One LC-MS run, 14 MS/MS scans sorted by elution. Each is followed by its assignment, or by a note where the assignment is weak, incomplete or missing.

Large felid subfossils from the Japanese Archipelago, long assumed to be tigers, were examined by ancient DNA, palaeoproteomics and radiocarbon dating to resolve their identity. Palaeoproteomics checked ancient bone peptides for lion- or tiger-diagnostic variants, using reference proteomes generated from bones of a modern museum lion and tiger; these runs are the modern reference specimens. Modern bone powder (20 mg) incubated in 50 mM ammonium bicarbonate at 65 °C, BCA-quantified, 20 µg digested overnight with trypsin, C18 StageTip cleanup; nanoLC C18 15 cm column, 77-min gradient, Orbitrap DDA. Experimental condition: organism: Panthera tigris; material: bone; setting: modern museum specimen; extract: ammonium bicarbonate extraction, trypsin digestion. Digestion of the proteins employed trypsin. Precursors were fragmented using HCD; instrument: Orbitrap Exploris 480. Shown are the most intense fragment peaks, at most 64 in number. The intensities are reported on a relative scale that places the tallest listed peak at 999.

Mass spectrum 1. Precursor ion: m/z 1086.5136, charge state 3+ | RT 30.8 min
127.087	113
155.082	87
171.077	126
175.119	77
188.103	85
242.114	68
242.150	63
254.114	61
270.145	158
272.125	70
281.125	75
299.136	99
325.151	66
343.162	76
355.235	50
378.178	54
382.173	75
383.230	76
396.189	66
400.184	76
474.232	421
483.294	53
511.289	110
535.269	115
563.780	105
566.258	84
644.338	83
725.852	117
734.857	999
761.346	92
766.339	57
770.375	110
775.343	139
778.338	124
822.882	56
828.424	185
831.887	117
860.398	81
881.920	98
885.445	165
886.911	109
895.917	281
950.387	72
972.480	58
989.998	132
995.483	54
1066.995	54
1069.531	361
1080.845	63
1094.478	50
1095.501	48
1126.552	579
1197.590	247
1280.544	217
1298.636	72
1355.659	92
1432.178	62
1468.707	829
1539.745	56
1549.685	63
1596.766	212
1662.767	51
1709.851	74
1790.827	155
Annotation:
  734.857 y(16)++
  1468.707 y(16)
  1126.552 y(12)
  474.232 y(4)
  1069.531 y(11)
  1197.590 y(13)
  1596.766 y(18)
  828.424 y(8)
  885.445 y(9)
  270.145 internal P(+15.99)GV
  989.998 y(22)++
  171.077 internal P(+15.99)G
  725.852 y(16)-H2O++
  535.269 y(11)++
  127.087 a(2)
  511.289 internal P(+15.99)GVLGA
  770.375 y(17)++
  886.911 b(20)-NH3++
  563.780 y(12)++
  299.136 b(4)
  1355.659 y(15)
  155.082 b(2)
  566.258 b(7)
  644.338 y(6)
  175.119 y(1)
  343.162 internal AP(+15.99)GT
  383.230 internal P(+15.99)GVL
  400.184 internal P(+15.99)GTAG
  281.125 b(4)-H2O
  1709.851 y(19)
  1298.636 y(14)
  272.125 internal P(+15.99)GT
  242.114 b(3)
  325.151 internal GPP(+15.99)G
  396.189 b(5)
  1080.845 precursor-NH3+++
  242.150 internal LGA
  254.114 internal P(+15.99)GT-H2O
  972.480 y(10)
  766.339 b(17)-NH3++
  822.882 b(18)-NH3++
  1539.745 y(17)
  378.178 b(5)-H2O
Hits:
* GPSGPP(+15.99)GP(+15.99)DGNKGEP(+15.99)GVLGAP(+15.99)GTAGPSGPSGLP(+15.99)GER	favoured
Neutral mass: 3256.519 Da

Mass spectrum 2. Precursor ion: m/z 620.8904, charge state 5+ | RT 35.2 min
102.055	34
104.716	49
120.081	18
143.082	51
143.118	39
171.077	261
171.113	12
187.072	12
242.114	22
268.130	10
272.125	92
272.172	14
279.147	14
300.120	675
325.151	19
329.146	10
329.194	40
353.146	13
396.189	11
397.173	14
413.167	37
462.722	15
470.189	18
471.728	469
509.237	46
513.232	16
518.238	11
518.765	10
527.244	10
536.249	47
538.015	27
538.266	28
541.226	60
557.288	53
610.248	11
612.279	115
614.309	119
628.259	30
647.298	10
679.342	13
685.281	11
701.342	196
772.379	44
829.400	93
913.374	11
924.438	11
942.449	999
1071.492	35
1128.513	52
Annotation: none made
Hits: unknown
Neutral mass: 3099.416 Da

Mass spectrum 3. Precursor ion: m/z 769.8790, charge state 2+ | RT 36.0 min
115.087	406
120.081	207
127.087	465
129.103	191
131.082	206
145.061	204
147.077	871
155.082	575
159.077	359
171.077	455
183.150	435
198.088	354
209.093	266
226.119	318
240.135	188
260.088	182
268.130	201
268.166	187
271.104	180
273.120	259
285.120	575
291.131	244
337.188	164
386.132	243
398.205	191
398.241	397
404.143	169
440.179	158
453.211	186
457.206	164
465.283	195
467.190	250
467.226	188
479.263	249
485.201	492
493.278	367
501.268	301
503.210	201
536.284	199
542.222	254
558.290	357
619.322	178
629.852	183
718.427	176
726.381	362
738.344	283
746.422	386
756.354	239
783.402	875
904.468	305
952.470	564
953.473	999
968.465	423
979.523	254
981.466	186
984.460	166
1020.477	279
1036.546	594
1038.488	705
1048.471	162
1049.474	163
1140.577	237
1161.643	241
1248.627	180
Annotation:
  953.473 a(12)
  783.402 y(10)
  147.077 y(2)
  1038.488 b(13)
  1036.546 y(13)
  485.201 b(6)-H2O
  493.278 internal PAGPIG
  726.381 y(9)
  558.290 y(7)
  226.119 internal GPA
  501.268 y(6)
  738.344 b(9)-H2O
  1020.477 b(13)-H2O
  273.120 y(4)-H2O
  542.222 b(7)-H2O
  979.523 y(12)
  479.263 internal PVGPAG
  291.131 y(4)
  386.132 b(5)-H2O
  756.354 b(9)
  145.061 b(2)
  503.210 b(6)
  268.166 internal GPI
  981.466 b(12)
  260.088 b(3)
  1248.627 b(15)
  404.143 b(5)
Hits:
* GSDGSVGPVGPAGPIGSAG	secure
Neutral mass: 1537.743 Da; Termini: one end was not made by the enzyme

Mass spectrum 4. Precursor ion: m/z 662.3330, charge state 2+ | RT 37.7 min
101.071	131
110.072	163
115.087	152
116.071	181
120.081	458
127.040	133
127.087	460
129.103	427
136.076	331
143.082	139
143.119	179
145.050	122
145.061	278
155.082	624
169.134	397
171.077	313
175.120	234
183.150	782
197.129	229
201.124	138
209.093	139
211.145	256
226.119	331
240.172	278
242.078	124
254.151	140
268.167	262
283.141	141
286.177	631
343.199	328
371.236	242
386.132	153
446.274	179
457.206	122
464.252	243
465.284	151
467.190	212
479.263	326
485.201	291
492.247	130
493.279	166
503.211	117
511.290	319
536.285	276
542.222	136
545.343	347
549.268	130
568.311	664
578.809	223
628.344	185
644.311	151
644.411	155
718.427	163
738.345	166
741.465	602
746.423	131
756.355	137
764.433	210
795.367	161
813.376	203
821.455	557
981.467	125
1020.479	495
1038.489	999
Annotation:
  1038.489 b(13)
  568.311 y(7)
  286.177 y(3)
  821.455 y(10)
  1020.479 b(13)-H2O
  226.119 internal GPA
  343.199 y(4)
  479.263 internal PVGPAG
  511.290 y(6)
  485.201 b(6)-H2O
  145.061 b(2)
  268.167 y(3)-H2O
  764.433 y(9)
  813.376 b(10)
  738.345 b(9)-H2O
  795.367 b(10)-H2O
  386.132 b(5)-H2O
  283.141 internal GPAG
  254.151 internal VGP
  756.355 b(9)
  542.222 b(7)-H2O
  981.467 b(12)
  242.078 b(3)-H2O
  503.211 b(6)
Hits:
* GSDGSVGPVGPAGPIG	probable
Neutral mass: 1322.651 Da; Termini: one end was not made by the enzyme

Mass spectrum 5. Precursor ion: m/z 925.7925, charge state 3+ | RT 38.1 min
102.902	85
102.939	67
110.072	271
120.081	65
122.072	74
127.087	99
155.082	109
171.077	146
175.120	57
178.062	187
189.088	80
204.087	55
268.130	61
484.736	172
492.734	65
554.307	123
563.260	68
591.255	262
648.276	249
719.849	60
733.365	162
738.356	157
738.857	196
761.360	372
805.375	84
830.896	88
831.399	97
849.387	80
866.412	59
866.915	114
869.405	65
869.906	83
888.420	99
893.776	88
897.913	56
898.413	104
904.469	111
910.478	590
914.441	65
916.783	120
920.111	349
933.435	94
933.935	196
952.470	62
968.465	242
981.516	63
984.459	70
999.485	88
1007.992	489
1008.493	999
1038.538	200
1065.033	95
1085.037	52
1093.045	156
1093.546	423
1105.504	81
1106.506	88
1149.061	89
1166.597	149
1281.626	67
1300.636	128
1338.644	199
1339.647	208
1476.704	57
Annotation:
  910.478 y(10)
  110.072 immonium H
  1339.647 y(15) isotope
  1038.538 y(12)
  1338.644 y(15)
  738.857 y(16)++ isotope
  738.356 y(16)++
  1166.597 y(13)
  554.307 y(6)
  866.915 y(19)++ isotope
  831.399 y(18)++ isotope
  830.896 y(18)++
  1281.626 y(14)
  981.516 y(11)
  866.412 y(19)++
  175.120 y(1)
Hits:
* GHNGLQGLPGLAGQHGDQGAP(+15.99)GSVGPAGPR	outside chance
Neutral mass: 2774.356 Da

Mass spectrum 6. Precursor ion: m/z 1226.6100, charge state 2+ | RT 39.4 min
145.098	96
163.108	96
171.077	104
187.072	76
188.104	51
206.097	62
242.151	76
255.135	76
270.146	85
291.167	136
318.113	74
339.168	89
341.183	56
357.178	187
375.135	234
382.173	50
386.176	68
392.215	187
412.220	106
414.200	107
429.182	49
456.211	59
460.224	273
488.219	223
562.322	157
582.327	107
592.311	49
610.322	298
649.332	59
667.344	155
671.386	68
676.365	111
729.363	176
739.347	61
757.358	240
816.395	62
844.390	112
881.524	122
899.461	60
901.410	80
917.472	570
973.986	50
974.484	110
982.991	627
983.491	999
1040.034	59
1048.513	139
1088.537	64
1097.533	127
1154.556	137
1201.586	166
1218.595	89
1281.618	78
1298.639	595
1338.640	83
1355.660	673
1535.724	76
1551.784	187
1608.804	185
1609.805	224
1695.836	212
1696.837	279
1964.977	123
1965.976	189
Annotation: none made
Hits: unknown
Neutral mass: 2451.205 Da

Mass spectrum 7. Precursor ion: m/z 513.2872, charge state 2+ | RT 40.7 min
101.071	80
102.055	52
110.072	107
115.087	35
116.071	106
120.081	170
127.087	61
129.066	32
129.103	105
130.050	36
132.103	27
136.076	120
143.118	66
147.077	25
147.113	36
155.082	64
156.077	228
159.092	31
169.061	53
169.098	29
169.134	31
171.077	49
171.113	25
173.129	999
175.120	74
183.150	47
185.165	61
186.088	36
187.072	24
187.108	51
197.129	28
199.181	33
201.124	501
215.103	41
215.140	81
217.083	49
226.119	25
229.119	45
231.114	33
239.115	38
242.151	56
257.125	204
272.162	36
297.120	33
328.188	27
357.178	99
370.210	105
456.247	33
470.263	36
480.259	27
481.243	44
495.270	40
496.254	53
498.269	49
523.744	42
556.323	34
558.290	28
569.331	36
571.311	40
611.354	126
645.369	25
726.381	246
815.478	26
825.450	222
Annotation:
  173.129 a(2)
  201.124 b(2)
  726.381 y(6)
  156.077 y(1)
  825.450 y(7)
  257.125 y(2)
  611.354 y(5)
  110.072 immonium H
  370.210 y(3)
  357.178 internal DLQ
  215.140 internal LT
  101.071 immonium Q
  242.151 internal LQ
  187.108 internal VD-CO
  498.269 y(4)
  229.119 internal DL
  481.243 y(4)-NH3
  215.103 internal VD
  239.115 y(2)-H2O
  470.263 internal DLQL
  456.247 internal VDLQ
  197.129 internal LT-H2O
  328.188 internal LVD
  480.259 y(4)-H2O
Hits:
* SLVDLQLTH	secure
Neutral mass: 1024.560 Da; Termini: one end was not made by the enzyme

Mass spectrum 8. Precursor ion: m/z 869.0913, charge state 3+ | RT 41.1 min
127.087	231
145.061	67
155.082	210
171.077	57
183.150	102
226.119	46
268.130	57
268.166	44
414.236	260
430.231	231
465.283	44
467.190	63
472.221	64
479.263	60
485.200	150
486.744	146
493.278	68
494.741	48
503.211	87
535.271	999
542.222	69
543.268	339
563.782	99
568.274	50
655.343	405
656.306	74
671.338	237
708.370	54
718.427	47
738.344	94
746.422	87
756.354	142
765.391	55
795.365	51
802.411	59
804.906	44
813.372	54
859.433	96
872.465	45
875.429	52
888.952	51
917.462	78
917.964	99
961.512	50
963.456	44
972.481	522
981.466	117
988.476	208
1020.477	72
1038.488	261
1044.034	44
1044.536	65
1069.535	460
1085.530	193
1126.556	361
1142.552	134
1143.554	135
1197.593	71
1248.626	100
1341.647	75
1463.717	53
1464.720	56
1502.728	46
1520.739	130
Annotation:
  535.271 y(11)++
  972.481 y(10)
  1069.535 y(11)
  655.343 y(7)
  1126.556 y(12)
  1038.488 b(13)
  414.236 y(4)
  127.087 internal GP-CO
  155.082 internal GP
  485.200 b(6)-H2O
  486.744 y(10)++
  756.354 b(9)
  981.466 b(12)
  563.782 y(12)++
  859.433 y(9)
  738.344 b(9)-H2O
  503.211 b(6)
  1341.647 y(15)
  1020.477 b(13)-H2O
  1197.593 y(13)
  542.222 b(7)-H2O
  145.061 b(2)
  479.263 internal PVGPAG
  802.411 y(8)
  171.077 internal GP(+15.99)
  268.130 internal GPP(+15.99)
  813.372 b(10)
  795.365 b(10)-H2O
  226.119 internal GPA
  963.456 b(12)-H2O
Hits:
* GSDGSVGPVGPAGP(+15.99)IGSAGPP(+15.99)GFP(+15.99)GAP(+15.99)GPK	outside chance
* GSDGSVGPVGPAGPIGSAGP(+15.99)P(+15.99)GFP(+15.99)GAP(+15.99)GPK	outside chance
Positional isomers that this scan does not fully resolve.
Neutral mass: 2604.252 Da

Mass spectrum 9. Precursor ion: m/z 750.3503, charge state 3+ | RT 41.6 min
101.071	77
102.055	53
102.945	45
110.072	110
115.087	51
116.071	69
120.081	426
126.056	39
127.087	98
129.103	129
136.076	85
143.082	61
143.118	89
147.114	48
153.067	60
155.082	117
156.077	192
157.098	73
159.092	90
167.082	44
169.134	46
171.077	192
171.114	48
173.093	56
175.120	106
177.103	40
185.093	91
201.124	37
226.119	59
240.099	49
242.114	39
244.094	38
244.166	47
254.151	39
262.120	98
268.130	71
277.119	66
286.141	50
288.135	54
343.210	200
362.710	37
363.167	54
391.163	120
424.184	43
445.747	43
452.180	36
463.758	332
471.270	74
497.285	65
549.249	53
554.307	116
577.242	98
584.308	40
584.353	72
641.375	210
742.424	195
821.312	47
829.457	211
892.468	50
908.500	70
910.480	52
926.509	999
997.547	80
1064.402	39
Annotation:
  926.509 y(9)
  120.081 immonium F
  463.758 y(9)++
  829.457 y(8)
  641.375 y(6)
  343.210 y(3)
  742.424 y(7)
  391.163 b(4)
  155.082 internal TA-H2O
  175.120 y(1)
  262.120 b(3)
  577.242 b(5)
  185.093 internal PS
  159.092 immonium W
  143.118 internal GL-CO
  997.547 y(10)
  101.071 immonium Q
  471.270 y(4)
  157.098 internal PS-CO
  584.353 y(5)
  268.130 internal PST-H2O
  908.500 y(9)-H2O
  277.119 internal FE
  226.119 internal QP
  173.093 internal TA
  363.167 a(4)
  549.249 a(5)
  102.055 immonium E
  286.141 internal PST
  171.114 internal GL
  821.312 b(7)
  167.082 internal PS-H2O
  584.308 y(12)-H2O++
  1064.402 b(10)
  244.094 internal DGA
  362.710 y(7)-H2O++
Hits:
* GGFEWN(+0.98)EDGASTAPSTGLQPAR	uncertain
* GGFEWNEDGASTAPSTGLQPAR via the M+1 peak	outside chance
The extra dalton could be deamidation or an isotope peak.
Neutral mass: 2248.029 Da

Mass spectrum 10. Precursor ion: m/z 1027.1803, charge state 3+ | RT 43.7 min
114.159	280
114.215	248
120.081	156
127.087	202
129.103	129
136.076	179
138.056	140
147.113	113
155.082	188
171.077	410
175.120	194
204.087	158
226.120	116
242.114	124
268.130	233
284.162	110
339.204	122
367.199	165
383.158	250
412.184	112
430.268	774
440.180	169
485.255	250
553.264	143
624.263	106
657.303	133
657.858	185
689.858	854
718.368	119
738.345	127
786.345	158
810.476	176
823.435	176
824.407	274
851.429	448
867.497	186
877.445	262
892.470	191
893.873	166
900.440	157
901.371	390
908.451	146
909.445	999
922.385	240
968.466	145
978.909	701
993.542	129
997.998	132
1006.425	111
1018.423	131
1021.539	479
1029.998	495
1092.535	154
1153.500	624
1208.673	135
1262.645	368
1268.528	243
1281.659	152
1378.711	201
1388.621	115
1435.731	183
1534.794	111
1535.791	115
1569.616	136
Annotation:
  909.445 y(19)++
  689.858 y(14)++
  430.268 y(4)
  1029.998 y(22)++
  1021.539 b(11)
  851.429 b(9)
  171.077 internal P(+15.99)G
  1262.645 b(14)
  824.407 y(17)++
  877.445 y(19)-CH4SO++
  383.158 internal P(+15.99)GPD
  268.130 internal P(+15.99)GP
  127.087 internal GP-CO
  1378.711 y(14)
  155.082 internal GP
  867.497 y(9)
  657.858 y(14)-CH4SO++
  1435.731 y(15)
  810.476 y(8)
  823.435 a(9)
  440.180 internal P(+15.99)GPDG
  367.199 internal P(+15.99)GPV
  900.440 y(19)-H2O++
  1281.659 y(13)
  908.451 b(10)
  553.264 internal P(+15.99)GPVGE
  997.998 y(22)-CH4SO++
  129.103 y(1)-H2O
  993.542 a(11)
  242.114 internal P(+15.99)GA
  718.368 y(15)++
  147.113 y(1)
  412.184 internal P(+15.99)GAP(+15.99)G
  284.162 b(3)
Hits:
* GIP(+15.99)GPVGEQGLP(+15.99)GAP(+15.99)GPDGPP(+15.99)GPM(+15.99)GPP(+15.99)GLP(+15.99)GLK	outside chance
Neutral mass: 3078.519 Da

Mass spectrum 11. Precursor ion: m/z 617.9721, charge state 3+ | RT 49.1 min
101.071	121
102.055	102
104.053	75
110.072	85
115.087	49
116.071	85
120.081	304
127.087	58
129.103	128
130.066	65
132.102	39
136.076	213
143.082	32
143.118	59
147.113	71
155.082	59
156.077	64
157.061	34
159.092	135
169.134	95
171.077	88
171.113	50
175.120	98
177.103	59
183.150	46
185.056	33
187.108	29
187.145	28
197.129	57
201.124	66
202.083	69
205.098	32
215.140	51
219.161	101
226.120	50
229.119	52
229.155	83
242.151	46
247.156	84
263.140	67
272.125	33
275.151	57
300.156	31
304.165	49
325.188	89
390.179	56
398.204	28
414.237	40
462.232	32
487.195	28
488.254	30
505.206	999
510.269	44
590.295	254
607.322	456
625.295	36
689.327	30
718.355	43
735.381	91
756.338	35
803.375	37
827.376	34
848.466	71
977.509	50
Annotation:
  607.322 y(5)
  120.081 immonium F
  590.295 y(5)-NH3
  136.076 immonium Y
  159.092 immonium W
  101.071 immonium Q
  102.055 immonium E
  175.120 y(1)
  735.381 y(6)
  325.188 internal PVQ
  848.466 y(7)
  202.083 b(2)
  977.509 y(8)
  304.165 y(5)++
  510.269 y(4)
  718.355 y(6)-NH3
  803.375 internal PVQYWE
  185.056 b(2)-NH3
  488.254 internal PVQY
  689.327 b(6)
  398.204 b(4)
Hits:
* SNPVQYWEIQPSTFR	secure
Neutral mass: 1850.894 Da; Termini: one end was not made by the enzyme

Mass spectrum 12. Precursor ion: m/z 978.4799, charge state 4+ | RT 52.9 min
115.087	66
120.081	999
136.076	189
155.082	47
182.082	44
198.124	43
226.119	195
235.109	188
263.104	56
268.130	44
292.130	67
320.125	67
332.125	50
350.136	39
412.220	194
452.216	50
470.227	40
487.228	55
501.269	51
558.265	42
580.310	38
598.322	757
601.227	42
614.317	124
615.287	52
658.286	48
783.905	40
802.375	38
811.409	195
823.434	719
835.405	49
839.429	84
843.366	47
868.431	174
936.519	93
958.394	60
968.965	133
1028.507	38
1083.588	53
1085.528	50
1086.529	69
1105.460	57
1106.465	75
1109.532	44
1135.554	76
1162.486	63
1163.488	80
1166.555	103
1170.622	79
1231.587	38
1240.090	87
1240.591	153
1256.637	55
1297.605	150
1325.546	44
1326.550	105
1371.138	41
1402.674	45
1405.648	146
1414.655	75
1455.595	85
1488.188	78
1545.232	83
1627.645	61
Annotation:
  120.081 immonium F
  598.322 y(5)
  823.434 y(7)
  811.409 b(9)
  226.119 internal PQ
  412.220 y(7)++
  235.109 internal FS
  868.431 b(10)
  1240.591 b(28)++ isotope
  1297.605 b(29)++
  1405.648 b(31)-H2O++
  968.965 b(22)++
  1166.555 b(27)++
  936.519 y(8)
  1240.090 b(28)++
  1170.622 y(10)
  1488.188 b(32)++
  1135.554 b(13)
  1414.655 b(31)++
  320.125 internal GFD
  263.104 internal FD
  487.228 b(5)
  1083.588 y(9)
  615.287 b(7)
  501.269 y(4)
  332.125 internal DFS-H2O
  452.216 internal PPQE
  835.405 b(19)++
  155.082 internal GP
  1402.674 b(16)
  268.130 internal GPP(+15.99)
  1109.532 b(25)++
  198.124 internal PQ-CO
  558.265 b(6)
  1371.138 b(30)++
  350.136 internal DFS
  580.310 y(5)-H2O
Hits:
* GRTGDAGPVGPP(+15.99)GP(+15.99)PGPP(+15.99)GPP(+15.99)GPPSGGFDFSFLPQPPQEK	outside chance
* GRTGDAGPVGPP(+15.99)GPP(+15.99)GP(+15.99)PGPP(+15.99)GPPSGGFDFSFLPQPPQEK	outside chance
Positional isomers that this scan does not fully resolve.
Neutral mass: 3909.890 Da

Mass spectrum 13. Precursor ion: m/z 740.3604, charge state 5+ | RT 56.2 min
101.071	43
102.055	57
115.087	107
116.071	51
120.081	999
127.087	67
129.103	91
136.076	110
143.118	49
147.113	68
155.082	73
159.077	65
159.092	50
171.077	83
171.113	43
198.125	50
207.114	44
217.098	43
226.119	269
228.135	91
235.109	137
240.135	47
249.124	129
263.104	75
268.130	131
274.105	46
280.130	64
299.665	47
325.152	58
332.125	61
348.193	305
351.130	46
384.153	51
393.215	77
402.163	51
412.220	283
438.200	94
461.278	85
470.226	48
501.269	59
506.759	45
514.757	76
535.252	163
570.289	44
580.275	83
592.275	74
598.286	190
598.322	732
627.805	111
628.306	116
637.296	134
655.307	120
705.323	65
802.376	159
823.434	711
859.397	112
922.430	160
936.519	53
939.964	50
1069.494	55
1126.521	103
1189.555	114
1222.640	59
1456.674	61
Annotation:
  120.081 immonium F
  598.322 y(5)
  823.434 y(7)
  348.193 internal SFL
  412.220 y(7)++
  226.119 internal PQ
  598.286 b(7)
  535.252 internal PP(+15.99)GPP(+15.99)G
  922.430 b(11)
  235.109 internal FS
  637.296 b(8)-H2O
  268.130 internal GPP(+15.99)
  655.307 b(8)
  1189.555 b(14)
  438.200 internal P(+15.99)GPP(+15.99)G
  129.103 y(1)-H2O
  580.275 b(7)-H2O
  171.077 internal P(+15.99)G
  263.104 internal FD
  155.082 internal GP
  147.113 y(1)
  127.087 internal GP-CO
  159.077 b(2)
  1456.674 b(17)
  501.269 y(4)
  325.152 internal GPP(+15.99)G
  102.055 immonium E
  936.519 y(8)
  402.163 b(5)
  384.153 b(5)-H2O
  198.125 internal PQ-CO
  299.665 y(5)++
  274.105 b(3)
  570.289 a(7)
  207.114 internal FS-CO
  101.071 immonium Q
  217.098 internal FS-H2O
Hits:
* TGDAGPVGPP(+15.99)GPP(+15.99)GP(+15.99)PGPP(+15.99)GPPSGGFDFSFLPQPPQEK	outside chance
* TGDAGPVGPP(+15.99)GP(+15.99)PGPP(+15.99)GPP(+15.99)GPPSGGFDFSFLPQPPQEK	outside chance
Positional isomers that this scan does not fully resolve.
Neutral mass: 3696.766 Da

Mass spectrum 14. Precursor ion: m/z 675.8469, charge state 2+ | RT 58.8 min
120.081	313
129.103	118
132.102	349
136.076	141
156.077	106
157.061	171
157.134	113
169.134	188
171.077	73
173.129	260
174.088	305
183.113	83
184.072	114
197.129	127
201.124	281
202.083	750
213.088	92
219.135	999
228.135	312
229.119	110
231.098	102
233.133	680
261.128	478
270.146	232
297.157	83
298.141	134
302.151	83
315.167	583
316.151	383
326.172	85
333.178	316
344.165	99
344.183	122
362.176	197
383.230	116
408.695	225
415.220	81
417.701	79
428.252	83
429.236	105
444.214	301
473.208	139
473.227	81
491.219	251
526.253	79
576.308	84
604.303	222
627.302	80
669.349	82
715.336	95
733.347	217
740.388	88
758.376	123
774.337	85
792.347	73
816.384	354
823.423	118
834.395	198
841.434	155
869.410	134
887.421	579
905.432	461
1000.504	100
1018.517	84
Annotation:
  219.135 y(2)
  202.083 internal NS
  233.133 a(2)
  315.167 y(3)-H2O
  887.421 b(8)-H2O
  261.128 b(2)
  905.432 b(8)
  316.151 y(3)-NH3
  816.384 b(7)-H2O
  132.102 y(1)
  333.178 y(3)
  228.135 internal IN
  174.088 internal NS-CO
  201.124 y(2)-H2O
  491.219 b(4)
  604.303 b(5)
  733.347 b(6)
  834.395 b(7)
  362.176 b(3)
  841.434 b(8)-CH4SO
  473.208 b(4)-H2O
  197.129 b(2)-CH4SO
  344.183 internal LTE
  184.072 internal NS-H2O
  429.236 y(4)-NH3
  231.098 internal TE
  1000.504 b(9)-H2O
  344.165 b(3)-H2O
  715.336 b(6)-H2O
  213.088 internal TE-H2O
  326.172 internal LTE-H2O
  1018.517 b(9)
  576.308 a(5)
  428.252 y(4)-H2O
  669.349 b(6)-CH4SO
  415.220 internal LETA
  473.227 internal TELE
Hits:
* M(+15.99)LTELETAINSL	secure
Neutral mass: 1349.679 Da; Termini: one end was not made by the enzyme